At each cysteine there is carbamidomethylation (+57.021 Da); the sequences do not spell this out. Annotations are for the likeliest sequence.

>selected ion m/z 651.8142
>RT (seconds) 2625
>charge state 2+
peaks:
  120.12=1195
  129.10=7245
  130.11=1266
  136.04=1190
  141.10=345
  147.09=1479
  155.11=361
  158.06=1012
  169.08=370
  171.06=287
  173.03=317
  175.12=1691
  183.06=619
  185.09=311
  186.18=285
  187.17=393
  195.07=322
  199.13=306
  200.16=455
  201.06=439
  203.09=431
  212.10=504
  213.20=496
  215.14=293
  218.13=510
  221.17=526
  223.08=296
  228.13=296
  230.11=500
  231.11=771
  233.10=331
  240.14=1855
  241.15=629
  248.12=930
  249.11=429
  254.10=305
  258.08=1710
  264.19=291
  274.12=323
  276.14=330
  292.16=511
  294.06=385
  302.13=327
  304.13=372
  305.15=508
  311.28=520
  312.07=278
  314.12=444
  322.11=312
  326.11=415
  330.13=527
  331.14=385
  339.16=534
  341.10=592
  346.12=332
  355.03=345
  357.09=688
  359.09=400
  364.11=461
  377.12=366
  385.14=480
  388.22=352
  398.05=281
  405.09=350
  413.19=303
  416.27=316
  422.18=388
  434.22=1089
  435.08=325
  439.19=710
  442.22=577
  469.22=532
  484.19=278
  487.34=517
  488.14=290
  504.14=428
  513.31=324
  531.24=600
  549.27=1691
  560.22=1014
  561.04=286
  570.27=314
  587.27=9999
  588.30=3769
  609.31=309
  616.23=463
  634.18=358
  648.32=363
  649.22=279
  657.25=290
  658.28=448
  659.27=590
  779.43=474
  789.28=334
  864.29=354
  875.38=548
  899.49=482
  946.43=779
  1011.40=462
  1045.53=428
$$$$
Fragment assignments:
147.09 → y1
248.12 → y2
377.12 → y3
434.22 → y4
549.27 → y5
648.32 → y6
864.29 → y8
1011.40 → y9
292.16 → b2
439.19 → b3
129.10 → y1-H2O
230.11 → y2-H2O
231.11 → y2-NH3
531.24 → y5-H2O
274.12 → b2-H2O
422.18 → b3-NH3
264.19 → a2
120.12 → imm. F
435.08 → y4+i
Best match: YKFTDVN[Deamidated]GETK
Probability: 99%
Modifications: deamidation on N7 | Calculated monoisotopic mass: 1301.6139 Da | Precursor error: -0.1 ppm | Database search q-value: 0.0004 | Neutral mass: 1301.614 Da | Order not fixed by the main ion series: Y1-K2, T4-D5

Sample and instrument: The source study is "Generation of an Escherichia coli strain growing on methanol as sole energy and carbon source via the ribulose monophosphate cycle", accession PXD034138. Sample organism: Escherichia coli. Recorded for this sample: material: cells. Digestion was done with trypsin. Spectra from Orbitrap Fusion Lumos. Fragment tolerance: 0.5 m/z.